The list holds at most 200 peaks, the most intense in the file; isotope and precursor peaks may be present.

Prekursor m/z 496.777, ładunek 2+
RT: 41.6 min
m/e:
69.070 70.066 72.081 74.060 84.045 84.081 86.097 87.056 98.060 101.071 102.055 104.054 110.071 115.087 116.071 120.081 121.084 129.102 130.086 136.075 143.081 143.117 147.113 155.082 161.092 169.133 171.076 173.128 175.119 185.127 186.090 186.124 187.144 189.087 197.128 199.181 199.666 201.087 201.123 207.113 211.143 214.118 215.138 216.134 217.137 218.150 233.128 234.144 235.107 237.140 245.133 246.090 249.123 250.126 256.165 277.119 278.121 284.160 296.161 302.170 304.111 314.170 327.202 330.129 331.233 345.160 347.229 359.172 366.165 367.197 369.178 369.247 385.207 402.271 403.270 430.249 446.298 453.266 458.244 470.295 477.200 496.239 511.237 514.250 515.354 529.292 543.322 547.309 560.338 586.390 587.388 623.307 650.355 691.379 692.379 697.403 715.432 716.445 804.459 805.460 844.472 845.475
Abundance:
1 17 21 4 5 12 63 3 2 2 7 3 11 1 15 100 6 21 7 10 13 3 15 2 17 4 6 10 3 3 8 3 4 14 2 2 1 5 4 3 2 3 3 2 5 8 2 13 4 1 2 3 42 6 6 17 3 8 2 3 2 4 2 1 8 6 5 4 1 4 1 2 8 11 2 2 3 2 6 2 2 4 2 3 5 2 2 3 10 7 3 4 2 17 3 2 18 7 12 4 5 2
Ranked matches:
1. STLMNVISK, 99%
Mods: none; Calculated mass: 991.5372 Da; Share of listed intensity explained: 38%; Cleavages seen: 7 of 8; Neutral mass: 991.539 Da; Stretches of unproven order: S1-T2
Annotation: 86.10: immonium L/I | 129.10: y1-H2O | 72.08: immonium V | 691.38: y6 | 161.09: a2 | 147.11: y1 | 189.09: b2 | 234.14: y2 | 84.08: immonium K-NH3 | 804.46: y7 | 560.34: y5 | 284.16: b3-H2O | 130.09: y1-NH3 | 345.16: int. MNV | 171.08: b2-H2O | 458.24: int. LMNV | 347.23: y3 | 359.17: int. LMN | 805.46: y7 M+1 | 74.06: immonium T | 215.14: y4-NH3++ | 692.38: y6 M+1 | 87.06: immonium N | 104.05: immonium M | 302.17: b3 | 446.30: y4 | 216.13: y2-H2O | 327.20: int. NVI

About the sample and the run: The sample was obtained from Maribacter sp. MAR_2009_72. Recorded for this sample: strain: MAR_2009_72 (DSM 29384); material: cells; medium: HaHa_100V with 0.3 g/L casamino acids; treatment: galactose; dose: 2 g/L; time: harvest at OD600 0.25. Proteolytic enzyme: trypsin. The mass spectrometer used was Q Exactive HF, with HCD as the fragmentation method.